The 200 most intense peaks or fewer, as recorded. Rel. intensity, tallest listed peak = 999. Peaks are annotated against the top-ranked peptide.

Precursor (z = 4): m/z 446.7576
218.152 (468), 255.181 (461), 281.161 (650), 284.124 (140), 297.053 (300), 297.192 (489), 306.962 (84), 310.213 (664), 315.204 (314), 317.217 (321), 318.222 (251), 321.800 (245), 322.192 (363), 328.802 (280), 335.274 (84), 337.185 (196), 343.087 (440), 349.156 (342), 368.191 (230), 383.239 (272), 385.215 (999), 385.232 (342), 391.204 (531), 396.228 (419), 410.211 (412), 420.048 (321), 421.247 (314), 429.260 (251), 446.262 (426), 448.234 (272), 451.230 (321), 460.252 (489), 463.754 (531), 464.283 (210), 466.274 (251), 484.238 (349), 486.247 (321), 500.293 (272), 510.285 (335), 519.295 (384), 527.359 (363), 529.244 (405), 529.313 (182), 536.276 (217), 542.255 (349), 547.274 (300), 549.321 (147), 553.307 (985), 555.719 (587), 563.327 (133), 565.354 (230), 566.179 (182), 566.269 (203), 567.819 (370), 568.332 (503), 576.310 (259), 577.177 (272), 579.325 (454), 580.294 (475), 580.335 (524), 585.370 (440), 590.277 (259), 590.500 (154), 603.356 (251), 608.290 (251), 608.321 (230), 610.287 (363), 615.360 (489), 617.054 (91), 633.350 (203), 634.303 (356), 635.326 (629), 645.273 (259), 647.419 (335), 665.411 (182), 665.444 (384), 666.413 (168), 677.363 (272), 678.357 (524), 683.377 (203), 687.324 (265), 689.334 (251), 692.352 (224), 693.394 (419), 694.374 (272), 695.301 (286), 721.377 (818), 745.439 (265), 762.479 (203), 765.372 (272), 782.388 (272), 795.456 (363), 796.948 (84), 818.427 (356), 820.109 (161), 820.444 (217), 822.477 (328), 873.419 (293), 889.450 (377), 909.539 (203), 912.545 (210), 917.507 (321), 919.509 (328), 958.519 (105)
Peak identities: 218.15: y2 +AK, 317.22: y3 +V, 527.36: y5 +PL, 795.46: y7 +MH, 519.30: y9^2 +EI, 567.82: y10^2 +P, 385.22: b4, 579.33: b6 +PP, 510.29: y9-H2O^2, 368.19: b4-NH3, 281.16: b6-H2O^2
Peptide: AGKQPPAPEIMHPLVAK (confidence 90%)
Modified residues: none
Calculated mass: 1782.9815 Da
Intensity explained: 14%
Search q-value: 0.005
Protein: Pyruvate, phosphate dikinase (CCNA_01538, A0A0H3C7L8)
Observed mass: 1783.001 Da

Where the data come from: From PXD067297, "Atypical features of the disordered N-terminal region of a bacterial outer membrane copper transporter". The sample analysed here came from Caulobacter vibrioides NA1000. The sample: strain: NA1000; medium: PYE. Proteolysis: trypsin. Spectra were acquired on timsTOF Pro.